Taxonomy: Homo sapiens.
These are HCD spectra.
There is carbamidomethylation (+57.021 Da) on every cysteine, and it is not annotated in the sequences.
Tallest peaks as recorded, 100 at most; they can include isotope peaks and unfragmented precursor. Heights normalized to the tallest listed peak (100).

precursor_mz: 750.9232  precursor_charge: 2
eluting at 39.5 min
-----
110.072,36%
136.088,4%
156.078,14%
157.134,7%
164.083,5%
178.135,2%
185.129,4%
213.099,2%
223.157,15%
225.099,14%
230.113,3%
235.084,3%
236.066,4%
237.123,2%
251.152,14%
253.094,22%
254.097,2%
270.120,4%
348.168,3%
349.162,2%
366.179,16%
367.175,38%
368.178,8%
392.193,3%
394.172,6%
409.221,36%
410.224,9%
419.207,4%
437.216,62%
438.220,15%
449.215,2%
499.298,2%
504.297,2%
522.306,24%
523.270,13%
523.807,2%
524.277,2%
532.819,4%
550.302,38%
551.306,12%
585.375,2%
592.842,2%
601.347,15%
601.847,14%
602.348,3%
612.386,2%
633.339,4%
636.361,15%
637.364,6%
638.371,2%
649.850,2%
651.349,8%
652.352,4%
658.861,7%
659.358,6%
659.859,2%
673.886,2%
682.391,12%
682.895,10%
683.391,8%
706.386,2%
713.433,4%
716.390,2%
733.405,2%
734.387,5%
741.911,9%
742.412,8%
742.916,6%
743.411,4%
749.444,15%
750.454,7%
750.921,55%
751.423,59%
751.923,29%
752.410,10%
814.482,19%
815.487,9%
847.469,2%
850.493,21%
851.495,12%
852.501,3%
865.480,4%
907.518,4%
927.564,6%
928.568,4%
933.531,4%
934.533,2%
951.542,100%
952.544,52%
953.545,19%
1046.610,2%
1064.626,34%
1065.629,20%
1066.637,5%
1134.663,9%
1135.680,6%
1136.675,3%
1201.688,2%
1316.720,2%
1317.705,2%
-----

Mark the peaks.
156.078 is y1 | 213.099 is y2 | 270.120 is y3 | 367.175 is y4 | 636.361 is y6 | 850.493 is y8 | 951.542 is y9 | 1064.626 is y10 | 532.819 is y10^2+ | 1201.688 is y11 | 601.347 is y11^2+ | 1316.720 is y12 | 658.861 is y12^2+ | 185.129 is b2 | 437.216 is b4 | 550.302 is b5 | 651.349 is b6 | 865.480 is b8 | 1134.663 is b10 | 349.162 is y4-H2O | 933.531 is y9-H2O | 1046.610 is y10-H2O | 523.807 is y10-H2O^2+ | 649.850 is y12-H2O^2+ | 419.207 is b4-H2O | 633.339 is b6-H2O | 734.387 is b7-H2O | 847.469 is b8-H2O | 157.134 is a2 | 409.221 is a4 | 522.306 is a5 | 741.911 is precursor-H2O^2+ | 750.921 is precursor^2+ | 223.157 is internal HI-CO | 225.099 is internal DH-CO | 251.152 is internal HI | 253.094 is internal DH | 366.179 is internal LDH | 110.072 is immonium H | 254.097 is internal DH iso1 | 368.178 is y4 iso1 | 410.224 is a4 iso1 | 438.220 is b4 iso1 | 551.306 is b5 iso1 | 601.847 is y11^2+ iso1 | 602.348 is y11^2+ iso2 | 637.364 is y6 iso1 | 638.371 is y6 iso2 | 652.352 is b6 iso1 | 659.358 is y12^2+ iso1 | 659.859 is y12^2+ iso2 | 742.412 is precursor-H2O^2+ iso1 | 742.916 is precursor-H2O^2+ iso2 | 743.411 is precursor-H2O^2+ iso3 | 751.423 is precursor^2+ iso1 | 751.923 is precursor^2+ iso2 | 851.495 is y8 iso1 | 852.501 is y8 iso2 | 934.533 is y9-H2O iso1 | 952.544 is y9 iso1 | 953.545 is y9 iso2 | 1065.629 is y10 iso1 | 1066.637 is y10 iso2

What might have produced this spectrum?
* ALDHITTLLRPGGH (confidence 99%)

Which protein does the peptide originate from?
Phenylethanolamine N-methyltransferase (PNMT, P11086), residues 197 to 210.

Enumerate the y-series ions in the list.
y1, y2, y3, y4, y6, y8, y9, y10, y11 and y12.

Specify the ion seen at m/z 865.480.
The peak at m/z 865.480 is assigned to b8, which represents the first 8 residues (ALDHITTL), charge 1+.